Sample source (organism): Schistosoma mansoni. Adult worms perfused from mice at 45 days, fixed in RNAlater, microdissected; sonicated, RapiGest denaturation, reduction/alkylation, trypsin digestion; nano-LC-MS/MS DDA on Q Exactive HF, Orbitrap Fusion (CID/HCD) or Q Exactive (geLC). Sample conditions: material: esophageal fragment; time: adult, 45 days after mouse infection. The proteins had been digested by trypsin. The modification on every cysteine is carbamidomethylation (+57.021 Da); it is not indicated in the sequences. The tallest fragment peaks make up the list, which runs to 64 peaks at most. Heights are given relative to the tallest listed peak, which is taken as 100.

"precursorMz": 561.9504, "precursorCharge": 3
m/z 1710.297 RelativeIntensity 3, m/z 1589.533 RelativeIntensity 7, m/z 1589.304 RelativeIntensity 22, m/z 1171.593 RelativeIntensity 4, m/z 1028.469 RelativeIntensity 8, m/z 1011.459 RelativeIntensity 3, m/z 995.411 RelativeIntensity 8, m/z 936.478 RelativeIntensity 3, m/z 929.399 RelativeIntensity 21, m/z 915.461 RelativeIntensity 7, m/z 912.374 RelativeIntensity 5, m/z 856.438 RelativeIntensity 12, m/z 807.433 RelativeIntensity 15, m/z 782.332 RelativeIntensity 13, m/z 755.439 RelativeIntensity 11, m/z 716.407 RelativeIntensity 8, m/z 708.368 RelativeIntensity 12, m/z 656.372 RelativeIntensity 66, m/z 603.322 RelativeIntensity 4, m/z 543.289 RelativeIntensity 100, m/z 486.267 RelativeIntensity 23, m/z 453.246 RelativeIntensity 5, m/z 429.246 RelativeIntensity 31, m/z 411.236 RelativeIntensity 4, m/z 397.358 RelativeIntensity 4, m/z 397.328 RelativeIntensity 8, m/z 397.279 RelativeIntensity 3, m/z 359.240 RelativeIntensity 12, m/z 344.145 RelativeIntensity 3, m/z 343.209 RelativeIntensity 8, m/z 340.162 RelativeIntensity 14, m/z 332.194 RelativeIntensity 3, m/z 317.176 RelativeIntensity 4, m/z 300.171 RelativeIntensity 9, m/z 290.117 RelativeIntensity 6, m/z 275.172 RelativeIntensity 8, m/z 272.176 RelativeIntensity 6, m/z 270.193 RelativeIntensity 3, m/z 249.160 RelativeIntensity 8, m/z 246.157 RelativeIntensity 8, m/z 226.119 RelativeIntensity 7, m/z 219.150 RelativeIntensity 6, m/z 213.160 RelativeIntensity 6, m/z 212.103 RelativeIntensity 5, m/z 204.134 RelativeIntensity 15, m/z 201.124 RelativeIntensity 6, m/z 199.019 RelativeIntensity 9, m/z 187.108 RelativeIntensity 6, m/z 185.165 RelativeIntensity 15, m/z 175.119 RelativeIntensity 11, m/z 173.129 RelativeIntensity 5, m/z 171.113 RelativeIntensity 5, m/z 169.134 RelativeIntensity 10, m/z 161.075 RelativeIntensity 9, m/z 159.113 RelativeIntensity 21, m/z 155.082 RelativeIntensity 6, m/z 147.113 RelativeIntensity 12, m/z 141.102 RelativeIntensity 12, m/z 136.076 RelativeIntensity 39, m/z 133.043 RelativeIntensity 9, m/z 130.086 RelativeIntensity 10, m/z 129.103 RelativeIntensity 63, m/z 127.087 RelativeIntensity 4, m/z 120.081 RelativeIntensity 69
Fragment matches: 147.113 y1; 204.134 y2; 275.172 y3; 332.194 y4; 429.246 y5; 486.267 y6; 543.289 y7; 656.372 y8; 755.439 y9; 782.332 b6; 929.399 b7; 1028.469 b8; 129.103 y1-H2O; 130.086 y1-NH3; 187.108 y2-NH3; 912.374 b7-NH3; 127.087 GP-CO internal; 155.082 GP internal; 171.113 LG internal; 185.165 VL-CO internal; 212.103 GGP internal; 213.160 VL internal; 226.119 PGA internal; 120.081 immonium F; 133.043 immonium C(cam)
Candidate: MKFNTCFVLGGPGAGK
Chance of being right: 99%
Modifications: only the fixed ones | Formula: C75H118N20O20S2 | Error: +1.2 ppm | Backbone bonds with an ion: 10 of 15 | Order taken from the database: M1-C6